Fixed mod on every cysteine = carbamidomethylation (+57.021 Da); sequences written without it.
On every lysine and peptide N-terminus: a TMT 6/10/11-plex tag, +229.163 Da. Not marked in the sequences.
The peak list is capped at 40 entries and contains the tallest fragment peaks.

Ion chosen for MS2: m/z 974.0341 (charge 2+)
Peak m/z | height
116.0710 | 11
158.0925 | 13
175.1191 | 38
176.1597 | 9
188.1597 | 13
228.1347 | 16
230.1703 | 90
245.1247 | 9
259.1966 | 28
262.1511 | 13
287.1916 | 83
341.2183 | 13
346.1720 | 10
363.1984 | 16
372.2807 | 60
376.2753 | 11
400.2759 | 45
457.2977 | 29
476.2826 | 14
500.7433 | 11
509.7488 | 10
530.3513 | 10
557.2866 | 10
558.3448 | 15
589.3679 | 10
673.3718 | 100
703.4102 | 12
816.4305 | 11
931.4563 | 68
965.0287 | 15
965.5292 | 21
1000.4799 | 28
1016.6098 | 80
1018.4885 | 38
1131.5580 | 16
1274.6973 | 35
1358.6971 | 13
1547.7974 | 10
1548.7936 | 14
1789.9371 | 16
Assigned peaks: y1-NH3 (158.0925) | y1 (175.1191) | int. LN (228.1347) | cleaved tag (230.1703) | y2-NH3 (245.1247) | a1 (259.1966) | y2 (262.1511) | b1 (287.1916) | int. ILN (341.2183) | y3-NH3 (346.1720) | y3 (363.1984) | a2 (372.2807) | b2 (400.2759) | b3 (457.2977) | y4 (476.2826) | a4 (530.3513) | b4 (558.3448) | y5 (589.3679) | b5 (673.3718) | y6 (703.4102) | b6 (816.4305) | b7 (931.4563) | parent-H2O++ (965.0287) | parent-NH3++ (965.5292) | b8-H2O (1000.4799) | y9 (1016.6098) | b8 (1018.4885) | y11 (1274.6973) | b11 (1358.6971) | y14 (1547.7974) | y14 iso1 (1548.7936)
Top candidate: GLGTDE[Methyl]DSILNLLTSR [fairly confident, 90%]
Elemental formula: C80[13C]4H144N21[15N]O30 | Precursor mass error: +0.7 ppm | Share of listed intensity explained: 90% | Bonds covered: 14 of 15 | Protein match: Annexin A5 (Anxa5, P48036) | Protein positions: 28-43 | Species: Mus musculus | Measured neutral mass: 1946.054 Da | Order not shown by the fragments: none

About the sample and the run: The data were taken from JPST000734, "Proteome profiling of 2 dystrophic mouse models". Sampled organism(s): Mus musculus. Conditions of this sample: strain: C57BL/6 background; material: tibialis anterior muscle; health: mixed: healthy and Duchenne muscular dystrophy models; time: 16 weeks of age; multiplexed genotypes: wild type, mdx, mdx52 (3 mice each); fraction: IEF fraction 22. enzyme=trypsin. Instrument used: Q Exactive. Fragmentation used: HCD.